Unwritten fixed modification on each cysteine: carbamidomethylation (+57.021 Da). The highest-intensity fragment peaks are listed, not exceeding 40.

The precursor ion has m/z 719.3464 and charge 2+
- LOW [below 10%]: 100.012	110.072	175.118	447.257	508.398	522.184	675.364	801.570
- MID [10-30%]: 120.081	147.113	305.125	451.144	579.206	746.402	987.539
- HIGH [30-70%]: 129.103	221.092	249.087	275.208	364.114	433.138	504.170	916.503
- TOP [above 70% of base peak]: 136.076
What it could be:
* (fo)-GYDSAGLAIDGDKK (0.90)
PTMs: formylation on the N-terminus
Chemical formula: C61H96N16O24
Mass error: -0.1 ppm
Explained intensity: 90%
Protein: glutamine--fructose-6-phosphate transaminase (isomerizing) (SMACR_00314, A0A8S9A5X9)
Location: 34-47
Taxon: Sordaria macrospora
Order not shown by the fragments: G1-Y2, I9-D10, G11-D12
Annotated peaks: y1-H2O 129.10 | immonium Y 136.08 | y1 147.11 | a2 221.09 | b2 249.09 | y2 275.21 | b3 364.11 | b4-H2O 433.14 | y4 447.26 | b4 451.14 | b5-H2O 504.17 | b5 522.18 | b6 579.21 | y6 675.36 | y7 746.40 | y9 916.50 | y10 987.54

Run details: Species: Sordaria macrospora. Experimental condition: material: mycelium, biotin affinity-enriched proteins; medium: Biomalt maize medium. Digestion protease: trypsin. Instrument = Q Exactive HF. Fragment m/z values are singly charged equivalents where a charge could be assigned, and as recorded otherwise.